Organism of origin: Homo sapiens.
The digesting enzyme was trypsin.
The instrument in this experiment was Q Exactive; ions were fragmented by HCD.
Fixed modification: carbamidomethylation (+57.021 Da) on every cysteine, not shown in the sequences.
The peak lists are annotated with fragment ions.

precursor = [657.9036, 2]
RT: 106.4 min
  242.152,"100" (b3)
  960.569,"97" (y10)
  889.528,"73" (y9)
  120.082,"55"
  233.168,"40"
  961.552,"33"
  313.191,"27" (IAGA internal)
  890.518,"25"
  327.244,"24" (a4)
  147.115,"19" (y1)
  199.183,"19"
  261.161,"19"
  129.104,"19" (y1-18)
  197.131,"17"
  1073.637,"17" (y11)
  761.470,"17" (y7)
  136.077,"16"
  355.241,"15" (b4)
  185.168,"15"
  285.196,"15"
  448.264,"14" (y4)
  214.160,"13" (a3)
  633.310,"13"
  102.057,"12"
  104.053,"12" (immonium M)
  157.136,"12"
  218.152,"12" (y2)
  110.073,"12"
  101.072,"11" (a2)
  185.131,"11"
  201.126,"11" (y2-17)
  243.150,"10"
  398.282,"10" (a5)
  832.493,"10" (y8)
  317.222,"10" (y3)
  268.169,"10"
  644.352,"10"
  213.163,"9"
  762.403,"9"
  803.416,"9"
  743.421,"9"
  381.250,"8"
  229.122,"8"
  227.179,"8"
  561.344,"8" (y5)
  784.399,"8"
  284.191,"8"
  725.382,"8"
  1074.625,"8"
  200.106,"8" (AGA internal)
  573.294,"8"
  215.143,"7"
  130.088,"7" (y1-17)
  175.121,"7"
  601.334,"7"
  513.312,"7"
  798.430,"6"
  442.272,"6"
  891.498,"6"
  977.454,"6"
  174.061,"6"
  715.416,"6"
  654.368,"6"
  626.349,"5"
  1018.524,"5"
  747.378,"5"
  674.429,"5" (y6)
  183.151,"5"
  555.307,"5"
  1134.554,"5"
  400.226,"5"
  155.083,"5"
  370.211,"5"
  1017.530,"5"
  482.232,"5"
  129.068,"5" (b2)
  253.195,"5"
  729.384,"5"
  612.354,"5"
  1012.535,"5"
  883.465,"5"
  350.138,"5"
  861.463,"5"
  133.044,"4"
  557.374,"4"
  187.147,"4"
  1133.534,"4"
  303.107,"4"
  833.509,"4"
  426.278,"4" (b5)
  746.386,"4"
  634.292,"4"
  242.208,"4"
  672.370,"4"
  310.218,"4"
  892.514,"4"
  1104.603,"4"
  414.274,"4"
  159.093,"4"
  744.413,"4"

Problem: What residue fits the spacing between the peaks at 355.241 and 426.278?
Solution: Observed 71.037, residue mass 71.037, matched to alanine (A).

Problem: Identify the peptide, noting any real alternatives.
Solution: AGLIAGASLLMVAK 99%

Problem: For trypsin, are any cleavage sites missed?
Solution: The peptide contains none.

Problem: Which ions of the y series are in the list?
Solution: y1, y2, y3, y4, y5, y6, y7, y8, y9, y10 and y11.